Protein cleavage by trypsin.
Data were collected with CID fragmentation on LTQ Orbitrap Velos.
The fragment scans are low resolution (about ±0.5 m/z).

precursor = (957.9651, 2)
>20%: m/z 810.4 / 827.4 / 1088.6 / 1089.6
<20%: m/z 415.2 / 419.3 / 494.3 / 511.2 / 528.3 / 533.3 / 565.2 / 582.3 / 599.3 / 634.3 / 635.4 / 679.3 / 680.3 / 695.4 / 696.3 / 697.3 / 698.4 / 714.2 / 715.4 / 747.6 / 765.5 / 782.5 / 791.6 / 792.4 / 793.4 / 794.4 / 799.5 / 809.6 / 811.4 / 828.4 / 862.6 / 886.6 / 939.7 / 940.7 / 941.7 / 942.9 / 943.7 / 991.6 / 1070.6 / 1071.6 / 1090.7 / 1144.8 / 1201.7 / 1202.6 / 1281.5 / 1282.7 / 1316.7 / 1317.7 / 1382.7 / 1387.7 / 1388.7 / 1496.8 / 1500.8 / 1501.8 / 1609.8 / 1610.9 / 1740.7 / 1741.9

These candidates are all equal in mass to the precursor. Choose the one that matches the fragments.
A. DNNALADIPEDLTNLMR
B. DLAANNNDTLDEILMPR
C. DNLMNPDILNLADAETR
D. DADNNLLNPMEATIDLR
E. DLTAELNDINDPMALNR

A
The b and y ion matches total 21 for A, 7 for B, 1 for C, 1 for D and 2 for E.

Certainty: confident
Fragment assignments:
| m/z | ion |
|---|---|
| 415.2 | b4 |
| 511.2 | b5-NH3 |
| 528.3 | b5 |
| 533.3 | y4 |
| 582.3 | b6-NH3 |
| 599.3 | b6 |
| 634.3 | y5 |
| 635.4 | y5 iso1 |
| 696.3 | b7-H2O |
| 697.3 | b7-NH3 |
| 698.4 | b7-NH3 iso1 |
| 714.2 | b7 |
| 715.4 | b7 iso1 |
| 747.6 | y6 |
| 799.5 | a8 |
| 810.4 | b8-NH3 |
| 811.4 | b8-NH3 iso1 |
| 827.4 | b8 |
| 828.4 | b8 iso1 |
| 862.6 | y7 |
| 1088.6 | y9 |
| 1089.6 | y9 iso1 |
| 1201.7 | y10 |
| 1202.6 | y10 iso1 |
| 1316.7 | y11 |
| 1317.7 | y11 iso1 |
| 1382.7 | b13 |
| 1387.7 | y12 |
| 1388.7 | y12 iso1 |
| 1500.8 | y13 |
| 1501.8 | y13 iso1 |
| 1609.8 | b15 |
| 1610.9 | b15 iso1 |